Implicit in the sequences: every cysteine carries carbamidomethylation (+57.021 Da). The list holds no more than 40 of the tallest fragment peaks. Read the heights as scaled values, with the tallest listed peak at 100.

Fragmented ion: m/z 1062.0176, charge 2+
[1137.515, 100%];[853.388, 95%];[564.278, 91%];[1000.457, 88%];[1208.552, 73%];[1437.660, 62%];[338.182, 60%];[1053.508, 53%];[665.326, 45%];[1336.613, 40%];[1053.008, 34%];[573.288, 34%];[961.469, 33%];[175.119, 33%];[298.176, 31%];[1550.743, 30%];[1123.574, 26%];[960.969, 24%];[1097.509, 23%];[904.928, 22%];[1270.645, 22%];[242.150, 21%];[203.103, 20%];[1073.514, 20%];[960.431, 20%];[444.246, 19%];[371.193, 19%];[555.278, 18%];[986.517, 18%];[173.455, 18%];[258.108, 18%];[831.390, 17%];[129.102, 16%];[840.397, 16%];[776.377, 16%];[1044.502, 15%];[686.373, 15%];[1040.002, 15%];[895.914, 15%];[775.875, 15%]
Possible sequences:
* TTLQELTQAHFGMTPEYR (almost certain)
Chemical formula: C93H143N25O30S; Calculated monoisotopic mass: 2122.0153 Da; Intensity explained: 89%; Backbone bonds with an ion: 13 of 17; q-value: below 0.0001; Neutral mass: 2122.021 Da; Residues the ladder does not order: L3-Q4, G12-M13, P15-E16
Peak annotations: 175.119 (y1), 338.182 (y2), 564.278 (y4), 665.326 (y5), 853.388 (y7), 1000.457 (y8), 1137.515 (y9), 1208.552 (y10), 1336.613 (y11), 1437.660 (y12), 1550.743 (y13), 775.875 (y13^2), 840.397 (y14^2), 960.969 (y16^2), 203.103 (b2), 444.246 (b4), 573.288 (b5), 686.373 (b6), 986.517 (b9), 1123.574 (b10), 1270.645 (b11), 831.390 (y14-18^2), 895.914 (y15-17^2), 298.176 (b3-18), 555.278 (b5-18), 1053.008 (precursor-18^2), 1053.508 (precursor-17^2), 242.150 (internal LQ), 258.108 (internal QE), 371.193 (internal LQE), 776.377 (y13^2+i), 961.469 (y16^2+i)

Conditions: Organisms in this study: Sulfurospirillum multivorans and Sulfurospirillum cavolei NBRC 109482. The sample: material: cells; extract: crude extract, short SDS gel cleanup. Digestion enzyme: trypsin. Mass spectrometer Orbitrap Fusion, fragmentation HCD.